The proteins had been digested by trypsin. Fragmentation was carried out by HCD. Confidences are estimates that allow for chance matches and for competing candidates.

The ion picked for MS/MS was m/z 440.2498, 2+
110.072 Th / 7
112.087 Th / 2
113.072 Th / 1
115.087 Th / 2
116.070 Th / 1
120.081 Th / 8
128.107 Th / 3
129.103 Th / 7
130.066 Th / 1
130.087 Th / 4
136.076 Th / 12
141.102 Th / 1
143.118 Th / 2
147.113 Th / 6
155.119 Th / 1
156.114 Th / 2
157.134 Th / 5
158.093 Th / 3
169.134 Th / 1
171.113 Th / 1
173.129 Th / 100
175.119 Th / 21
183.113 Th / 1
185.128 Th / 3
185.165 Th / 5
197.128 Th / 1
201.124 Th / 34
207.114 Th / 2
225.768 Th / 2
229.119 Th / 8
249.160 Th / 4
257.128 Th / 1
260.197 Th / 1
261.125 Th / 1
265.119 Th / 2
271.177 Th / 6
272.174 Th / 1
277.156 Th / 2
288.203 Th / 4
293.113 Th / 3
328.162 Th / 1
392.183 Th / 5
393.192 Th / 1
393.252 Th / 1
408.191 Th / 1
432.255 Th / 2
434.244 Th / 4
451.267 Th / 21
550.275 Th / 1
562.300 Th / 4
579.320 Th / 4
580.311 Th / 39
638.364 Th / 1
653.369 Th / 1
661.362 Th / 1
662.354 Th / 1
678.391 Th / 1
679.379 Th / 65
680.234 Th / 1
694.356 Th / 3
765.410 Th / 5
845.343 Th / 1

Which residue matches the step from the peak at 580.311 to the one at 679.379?
The gap comes to 99.068. The residue that fits is valine (V), residue mass 99.068.

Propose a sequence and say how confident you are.
SLVEYIR, probability 0.95

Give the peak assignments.
173.13: a2; 679.38: y5; 580.31: y4; 201.12: b2; 451.27: y3; 175.12: y1; 136.08: immonium Y; 229.12: int(VE); 271.18: y2-NH3; 392.18: int(VEY); 249.16: int(YI-CO); 562.30: y4-H2O; 434.24: y3-NH3; 288.20: y2; 158.09: y1-NH3; 293.11: int(EY); 277.16: int(YI); 112.09: immonium R-NH3; 265.12: int(EY-CO); 183.11: b2-H2O; 662.35: y5-NH3; 661.36: y5-H2O

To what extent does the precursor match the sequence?
Computed m/z 440.2504, giving -1.3 ppm error.